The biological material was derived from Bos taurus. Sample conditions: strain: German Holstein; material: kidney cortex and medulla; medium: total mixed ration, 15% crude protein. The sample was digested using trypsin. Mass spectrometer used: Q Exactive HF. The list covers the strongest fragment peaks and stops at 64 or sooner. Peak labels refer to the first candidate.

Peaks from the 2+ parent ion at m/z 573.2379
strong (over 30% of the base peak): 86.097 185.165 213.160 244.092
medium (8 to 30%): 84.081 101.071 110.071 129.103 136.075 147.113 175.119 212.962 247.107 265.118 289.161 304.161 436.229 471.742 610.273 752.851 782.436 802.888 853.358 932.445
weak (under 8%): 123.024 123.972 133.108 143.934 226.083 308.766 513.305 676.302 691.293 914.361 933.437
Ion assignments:
y1 +R	175.119
y2 +N	289.161
y3 +F	436.229
y4 +C[+71.0371]	610.273
y6 +DQ	853.358
a2	265.118
immonium Q	101.071
immonium Y	136.075
Rank 1: EYDQC[+71.0371]FNR
Assignment confidence: confident
PTMs: propionamide on C5
Molecular formula: C48H68N14O17S
Calculated monoisotopic mass: 1144.4608 Da
Matched intensity: 23%
Cleavages seen: 5 of 7
Source protein: TP53 regulated inhibitor of apoptosis 1 (TRIAP1, Q0P5E1)
Protein's organism: Bos taurus